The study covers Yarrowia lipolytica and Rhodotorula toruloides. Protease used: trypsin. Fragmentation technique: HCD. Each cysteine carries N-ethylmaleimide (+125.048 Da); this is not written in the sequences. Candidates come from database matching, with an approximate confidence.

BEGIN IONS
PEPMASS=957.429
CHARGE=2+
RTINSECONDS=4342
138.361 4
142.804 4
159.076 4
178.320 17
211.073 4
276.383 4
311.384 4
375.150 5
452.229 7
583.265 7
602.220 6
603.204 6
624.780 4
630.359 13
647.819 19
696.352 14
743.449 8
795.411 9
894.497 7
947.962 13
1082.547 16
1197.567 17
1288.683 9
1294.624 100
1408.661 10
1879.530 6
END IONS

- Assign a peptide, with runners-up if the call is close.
  TGESMNPDGMVVLMNYR (high)

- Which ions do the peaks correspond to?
  452.23,y3+
583.27,y4+
696.35,y5+
795.41,y6+
894.50,y7+
1082.55,y9+
1197.57,y10+
1294.62,y11+
647.82,y11++
1408.66,y12+
159.08,b2+
375.15,b4+
602.22,b6-H2O+
603.20,b6-NH3+

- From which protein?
  Translationally-controlled tumor protein homolog (Rt10032_c07g3340, A0A511KG29, Rhodotorula toruloides), residues 131 to 147 (other genes whose proteins hold it: 1).

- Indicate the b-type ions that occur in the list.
  b2 and b4.